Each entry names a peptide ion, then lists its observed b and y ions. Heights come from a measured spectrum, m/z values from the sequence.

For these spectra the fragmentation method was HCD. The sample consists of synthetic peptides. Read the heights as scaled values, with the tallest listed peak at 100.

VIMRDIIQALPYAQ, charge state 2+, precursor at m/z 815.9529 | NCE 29
mass_to_charge=147.076 | y=24 | label=y1
mass_to_charge=218.114 | y=29 | label=y2
mass_to_charge=381.177 | y=5 | label=y3
mass_to_charge=478.230 | y=90 | label=y4
mass_to_charge=485.281 | y=11 | label=b8^2+
mass_to_charge=520.800 | y=15 | label=b9^2+
mass_to_charge=577.342 | y=3 | label=b10^2+
mass_to_charge=591.314 | y=10 | label=y5
mass_to_charge=615.328 | y=2 | label=b5
mass_to_charge=728.412 | y=4 | label=b6
mass_to_charge=841.496 | y=9 | label=b7
mass_to_charge=969.555 | y=9 | label=b8
mass_to_charge=1040.592 | y=24 | label=b9
mass_to_charge=1153.676 | y=100 | label=b10
mass_to_charge=1413.792 | y=8 | label=b12
mass_to_charge=1484.829 | y=6 | label=b13

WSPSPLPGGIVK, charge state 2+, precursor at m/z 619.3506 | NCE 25
mass_to_charge=274.119 | y=13 | label=b2
mass_to_charge=390.753 | y=16 | label=y8^2+
mass_to_charge=434.269 | y=3 | label=y9^2+
mass_to_charge=458.203 | y=2 | label=b4
mass_to_charge=482.795 | y=100 | label=y10^2+
mass_to_charge=526.311 | y=7 | label=y11^2+
mass_to_charge=570.361 | y=13 | label=y6
mass_to_charge=683.445 | y=1 | label=y7
mass_to_charge=780.498 | y=26 | label=y8
mass_to_charge=867.530 | y=6 | label=y9
mass_to_charge=964.583 | y=29 | label=y10
mass_to_charge=1051.615 | y=4 | label=y11

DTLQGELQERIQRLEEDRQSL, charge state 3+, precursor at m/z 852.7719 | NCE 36
mass_to_charge=132.102 | y=18 | label=y1
mass_to_charge=217.082 | y=100 | label=b2
mass_to_charge=219.134 | y=18 | label=y2
mass_to_charge=330.166 | y=18 | label=b3
mass_to_charge=347.193 | y=18 | label=y3
mass_to_charge=458.225 | y=6 | label=b4
mass_to_charge=503.294 | y=82 | label=y4
mass_to_charge=618.321 | y=29 | label=y5
mass_to_charge=637.328 | y=12 | label=y10^2+
mass_to_charge=693.870 | y=12 | label=y11^2+
mass_to_charge=747.363 | y=18 | label=y6
mass_to_charge=771.921 | y=24 | label=y12^2+
mass_to_charge=784.413 | y=18 | label=b13^2+
mass_to_charge=876.406 | y=6 | label=y7
mass_to_charge=905.476 | y=6 | label=b15^2+
mass_to_charge=957.014 | y=12 | label=y15^2+
mass_to_charge=969.998 | y=18 | label=b16^2+
mass_to_charge=989.490 | y=12 | label=y8
mass_to_charge=1027.511 | y=29 | label=b17^2+
mass_to_charge=1050.046 | y=18 | label=y17^2+
mass_to_charge=1105.562 | y=35 | label=b18^2+

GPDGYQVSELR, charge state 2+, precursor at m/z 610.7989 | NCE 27
mass_to_charge=155.081 | y=22 | label=b2
mass_to_charge=175.119 | y=11 | label=y1
mass_to_charge=270.108 | y=44 | label=b3
mass_to_charge=288.203 | y=32 | label=y2
mass_to_charge=327.130 | y=19 | label=b4
mass_to_charge=417.246 | y=10 | label=y3
mass_to_charge=490.193 | y=23 | label=b5
mass_to_charge=504.278 | y=69 | label=y4
mass_to_charge=533.762 | y=1 | label=y9^2+
mass_to_charge=582.288 | y=44 | label=y10^2+
mass_to_charge=603.346 | y=74 | label=y5
mass_to_charge=618.252 | y=12 | label=b6
mass_to_charge=717.320 | y=13 | label=b7
mass_to_charge=731.405 | y=100 | label=y6
mass_to_charge=804.352 | y=2 | label=b8
mass_to_charge=894.468 | y=33 | label=y7
mass_to_charge=933.395 | y=5 | label=b9
mass_to_charge=951.489 | y=55 | label=y8
mass_to_charge=1046.479 | y=3 | label=b10
mass_to_charge=1066.516 | y=59 | label=y9

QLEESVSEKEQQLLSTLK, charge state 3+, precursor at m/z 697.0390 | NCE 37
mass_to_charge=147.113 | y=96 | label=y1
mass_to_charge=242.150 | y=42 | label=b2
mass_to_charge=260.197 | y=60 | label=y2
mass_to_charge=361.245 | y=33 | label=y3
mass_to_charge=371.193 | y=18 | label=b3
mass_to_charge=448.277 | y=100 | label=y4
mass_to_charge=561.361 | y=47 | label=y5
mass_to_charge=594.353 | y=35 | label=y10^2+
mass_to_charge=644.307 | y=9 | label=b11^2+
mass_to_charge=658.875 | y=11 | label=y11^2+
mass_to_charge=674.445 | y=44 | label=y6
mass_to_charge=702.391 | y=46 | label=y12^2+
mass_to_charge=751.925 | y=12 | label=y13^2+
mass_to_charge=795.441 | y=21 | label=y14^2+
mass_to_charge=802.503 | y=23 | label=y7
mass_to_charge=859.962 | y=11 | label=y15^2+
mass_to_charge=924.483 | y=14 | label=y16^2+
mass_to_charge=930.562 | y=33 | label=y8
mass_to_charge=1059.604 | y=49 | label=y9
mass_to_charge=1187.699 | y=28 | label=y10
mass_to_charge=1316.742 | y=7 | label=y11
mass_to_charge=1403.774 | y=19 | label=y12